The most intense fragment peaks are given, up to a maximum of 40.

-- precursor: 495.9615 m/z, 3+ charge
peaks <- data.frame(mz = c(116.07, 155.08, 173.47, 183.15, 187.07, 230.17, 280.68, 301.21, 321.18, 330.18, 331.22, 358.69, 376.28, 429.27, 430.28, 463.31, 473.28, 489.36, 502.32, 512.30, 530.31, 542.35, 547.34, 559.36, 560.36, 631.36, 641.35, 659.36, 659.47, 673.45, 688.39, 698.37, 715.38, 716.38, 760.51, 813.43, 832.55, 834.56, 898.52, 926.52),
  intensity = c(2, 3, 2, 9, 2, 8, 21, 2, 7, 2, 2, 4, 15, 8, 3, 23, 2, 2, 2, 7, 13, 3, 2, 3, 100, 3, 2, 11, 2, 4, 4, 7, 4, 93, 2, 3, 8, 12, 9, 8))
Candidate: [TMT6plex]-AGATQ[Deamidated]GPLPSK[TMT6plex], very strong
Modifications: a TMT 6/10/11-plex tag on the N-terminus, deamidation on Q5 and a TMT 6/10/11-plex tag on K11
Elemental formula: C60[13C]8H114N14[15N]2O20
Precursor error: +1.5 ppm
Intensity explained: 84%
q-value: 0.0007
Order taken from the database: G2-A3
Assignments:
y1	376.28
y2	463.31
y3	560.36
y3²⁺	280.68
y4	673.45
b1	301.21
b3	429.27
b4	530.31
b5	659.36
b6	716.38
b7	813.43
b8	926.52
y3-H2O	542.35
b4-H2O	512.30
b5-H2O	641.35
b6-H2O	698.37
a4	502.32
a5	631.36
a6	688.39
a8	898.52
int(GP)	155.08
int(Q[Deamidated]G)	187.07
cleaved tag	230.17

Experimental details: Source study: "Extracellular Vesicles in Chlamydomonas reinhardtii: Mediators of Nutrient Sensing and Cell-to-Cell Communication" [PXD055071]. The sample is from Chlamydomonas reinhardtii. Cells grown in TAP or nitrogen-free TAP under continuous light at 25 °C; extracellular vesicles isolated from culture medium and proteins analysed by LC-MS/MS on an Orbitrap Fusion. Conditions of this sample: material: extracellular vesicles from culture medium. Proteins were digested with trypsin. Fragmentation by HCD; spectra measured on Orbitrap Fusion.